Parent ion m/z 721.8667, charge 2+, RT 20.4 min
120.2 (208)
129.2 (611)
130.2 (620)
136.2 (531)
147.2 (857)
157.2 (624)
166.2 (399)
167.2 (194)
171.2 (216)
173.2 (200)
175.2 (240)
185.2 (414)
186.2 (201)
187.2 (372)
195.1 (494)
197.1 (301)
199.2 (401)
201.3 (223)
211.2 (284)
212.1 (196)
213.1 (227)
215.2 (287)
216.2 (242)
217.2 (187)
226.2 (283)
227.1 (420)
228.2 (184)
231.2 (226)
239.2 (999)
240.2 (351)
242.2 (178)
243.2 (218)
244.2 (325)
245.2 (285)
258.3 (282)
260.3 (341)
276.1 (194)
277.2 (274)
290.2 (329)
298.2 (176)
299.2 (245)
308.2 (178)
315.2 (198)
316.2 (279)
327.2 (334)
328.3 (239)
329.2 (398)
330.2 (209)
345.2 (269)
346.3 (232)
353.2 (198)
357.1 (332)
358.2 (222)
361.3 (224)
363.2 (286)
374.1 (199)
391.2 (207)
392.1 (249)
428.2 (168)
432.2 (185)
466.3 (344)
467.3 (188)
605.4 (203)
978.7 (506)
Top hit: HTLNPEFNETLK (secure)
Mods: none; Molecular formula: C64H99N17O21; Calculated monoisotopic mass: 1441.7201 Da; Precursor mass error: -0.9 ppm; Explained intensity: 22%; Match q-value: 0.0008; Source protein: Uncharacterized protein LOC408337 isoform X1 (LOC408337, A0A7M7MQ13); Residues: 3037-3048; Stretches of unproven order: H1-T2, L3-N4, P5-E9
Labelled peaks: 239.2 = b2; 147.2 = y1; 129.2 = y1-H2O; 466.3 = b4; 260.3 = y2; 211.2 = a2; 361.3 = y3; 243.2 = y2-NH3; 120.2 = immonium F; 242.2 = y2-H2O

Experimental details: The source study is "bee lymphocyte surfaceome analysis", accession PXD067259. In terms of species, the sample is from Apis mellifera. Conditions of this sample: material: hemocytes; extract: cell-surface tryptic shaving peptides. The proteins had been digested by trypsin. Data were collected with HCD fragmentation on Orbitrap Exploris 240. Fragment m/z values are accurate only to about 0.5.